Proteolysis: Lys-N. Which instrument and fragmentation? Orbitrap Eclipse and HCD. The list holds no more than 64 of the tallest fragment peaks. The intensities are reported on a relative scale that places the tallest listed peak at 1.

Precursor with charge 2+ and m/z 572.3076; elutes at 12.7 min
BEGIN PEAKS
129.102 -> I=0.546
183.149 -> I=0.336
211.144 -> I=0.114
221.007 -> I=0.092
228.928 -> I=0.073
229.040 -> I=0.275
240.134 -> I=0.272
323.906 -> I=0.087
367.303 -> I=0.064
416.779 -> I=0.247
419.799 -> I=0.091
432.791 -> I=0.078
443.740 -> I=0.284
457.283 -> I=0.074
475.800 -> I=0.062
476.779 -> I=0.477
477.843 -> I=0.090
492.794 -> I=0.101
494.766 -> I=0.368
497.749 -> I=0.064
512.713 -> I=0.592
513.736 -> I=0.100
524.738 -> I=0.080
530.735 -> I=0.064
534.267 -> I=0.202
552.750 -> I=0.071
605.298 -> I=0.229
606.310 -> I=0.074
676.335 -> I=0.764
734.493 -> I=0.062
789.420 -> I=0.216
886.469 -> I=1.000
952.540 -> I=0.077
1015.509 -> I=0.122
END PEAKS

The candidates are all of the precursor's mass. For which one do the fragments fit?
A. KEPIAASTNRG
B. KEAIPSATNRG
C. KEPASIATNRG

Choice A, KEPIAASTNRG. Matches (b and y ions) = 7 for A, 4 for B and 4 for C.

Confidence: 0.99
Fragment ions: PI-CO internal 183.149, PI internal 211.144, b(2)-H2O 240.134, y(9)(2+) 443.740, y(5) 534.267, y(6) 605.298, y(7) 676.335, y(8) 789.420, y(9) 886.469, y(10) 1015.509